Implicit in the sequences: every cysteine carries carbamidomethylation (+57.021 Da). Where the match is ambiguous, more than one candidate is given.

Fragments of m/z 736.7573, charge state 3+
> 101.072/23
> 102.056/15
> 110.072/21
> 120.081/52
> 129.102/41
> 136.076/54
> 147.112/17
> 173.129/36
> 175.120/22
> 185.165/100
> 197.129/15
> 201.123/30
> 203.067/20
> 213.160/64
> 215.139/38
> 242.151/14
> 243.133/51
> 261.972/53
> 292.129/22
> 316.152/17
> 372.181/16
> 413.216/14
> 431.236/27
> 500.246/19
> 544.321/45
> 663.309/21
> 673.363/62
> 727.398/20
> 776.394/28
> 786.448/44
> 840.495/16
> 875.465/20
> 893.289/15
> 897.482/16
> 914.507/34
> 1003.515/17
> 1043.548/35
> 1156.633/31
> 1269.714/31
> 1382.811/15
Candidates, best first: {"LVLEENKLLLEQLEIQQR": 0.99}
Modified residues: none
Chemical formula: C98H170N26O31
Monoisotopic mass: 2207.2525 Da
Source protein: Centrosomal protein of 89 kDa (CEP89, Q96ST8)
Location: 432-449
Species: Homo sapiens
Measured neutral mass: 2207.250 Da
Ions assigned: immonium Q (101.07) | immonium E (102.06) | y1 (175.12) | a2 (185.17) | b2 (213.16) | LE-CO internal (215.14) | QL internal (242.15) | LE internal (243.13) | y3 (431.24) | y4 (544.32) | y5 (673.36) | y6 (786.45) | y7-NH3 (897.48) | y7 (914.51) | y8 (1043.55) | y9 (1156.63) | y10 (1269.71) | y11 (1382.81)

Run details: The sample is from Homo sapiens. Conditions of this sample: material: purified centrosomes; extract: centrosome fraction; method: nanoLC-MS/MS, Q Exactive. Digestion protease: trypsin. Fragmentation mode: HCD.